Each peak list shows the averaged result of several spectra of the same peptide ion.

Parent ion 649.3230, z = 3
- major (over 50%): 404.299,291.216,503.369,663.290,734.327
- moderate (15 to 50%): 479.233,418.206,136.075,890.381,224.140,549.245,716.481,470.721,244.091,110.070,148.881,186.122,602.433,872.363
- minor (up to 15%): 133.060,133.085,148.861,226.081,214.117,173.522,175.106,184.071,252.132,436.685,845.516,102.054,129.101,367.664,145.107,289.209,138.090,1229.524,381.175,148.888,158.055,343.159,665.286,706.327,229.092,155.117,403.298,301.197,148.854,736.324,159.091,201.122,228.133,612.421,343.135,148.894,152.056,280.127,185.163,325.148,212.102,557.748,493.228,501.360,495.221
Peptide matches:
1. (+144.10)-GSEMNASS(+79.97)IENVVIK(+144.10) - 0.60
2. (+144.10)-GSEMNAS(+79.97)SIENVVIK(+144.10) - 0.40
Too few site-determining ions to place the modification firmly.
Ions assigned for the leading candidate: 404.299 -> y2, 291.216 -> y1, 503.369 -> y3, 663.290 -> b5, 734.327 -> b6, 418.206 -> b3, 890.381 -> b8-H3PO4, 549.245 -> b4, 716.481 -> y5, 244.091 -> internal EN, 186.122 -> internal NV-CO, 602.433 -> y4, 226.081 -> internal EN-H2O, 214.117 -> internal NV, 845.516 -> y6, 102.054 -> imm. E, 145.107 -> whole tag, 343.159 -> internal ENV, 706.327 -> a6, 325.148 -> internal ENV-H2O

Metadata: The biological source of the sample is Plasmodium falciparum. Note that fragmentation was by HCD.